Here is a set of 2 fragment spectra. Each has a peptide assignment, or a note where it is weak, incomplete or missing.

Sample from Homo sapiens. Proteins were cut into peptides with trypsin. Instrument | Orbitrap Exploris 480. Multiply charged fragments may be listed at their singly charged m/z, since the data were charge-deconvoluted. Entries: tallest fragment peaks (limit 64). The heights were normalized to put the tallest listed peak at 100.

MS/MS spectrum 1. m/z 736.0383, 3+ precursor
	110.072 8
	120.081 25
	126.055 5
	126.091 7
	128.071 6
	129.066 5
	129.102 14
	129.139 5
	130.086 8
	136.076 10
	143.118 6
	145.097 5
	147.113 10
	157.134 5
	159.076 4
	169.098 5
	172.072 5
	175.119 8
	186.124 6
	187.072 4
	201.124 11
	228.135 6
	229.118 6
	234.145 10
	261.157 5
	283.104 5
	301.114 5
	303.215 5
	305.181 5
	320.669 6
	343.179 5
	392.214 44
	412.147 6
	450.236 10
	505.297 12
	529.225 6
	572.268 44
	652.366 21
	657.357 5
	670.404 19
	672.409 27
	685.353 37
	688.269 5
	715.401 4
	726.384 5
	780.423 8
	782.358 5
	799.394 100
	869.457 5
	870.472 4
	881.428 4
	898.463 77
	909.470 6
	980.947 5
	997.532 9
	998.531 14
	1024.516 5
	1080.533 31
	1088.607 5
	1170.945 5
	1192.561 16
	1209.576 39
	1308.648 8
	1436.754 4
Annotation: -
Peptide call: no peptide assigned
Observed mass: 2205.093 Da

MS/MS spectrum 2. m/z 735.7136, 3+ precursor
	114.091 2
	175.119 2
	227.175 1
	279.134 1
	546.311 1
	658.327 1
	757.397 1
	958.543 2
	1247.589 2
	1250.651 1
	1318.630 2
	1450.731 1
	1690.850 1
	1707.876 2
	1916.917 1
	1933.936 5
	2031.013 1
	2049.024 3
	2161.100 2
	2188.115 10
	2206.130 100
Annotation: {"y1": 175.12, "y4": 546.31, "y5-NH3": 658.33, "y6-NH3": 757.40, "y8": 958.54, "b10": 1247.59, "y10": 1250.65, "b11": 1318.63, "b17": 2031.01}
Peptide call: (carb)-VLNETRAQYEALVETNRR
Est. probability: 35%
Other contenders: something else (prob. 65%)
Observed mass: 2204.119 Da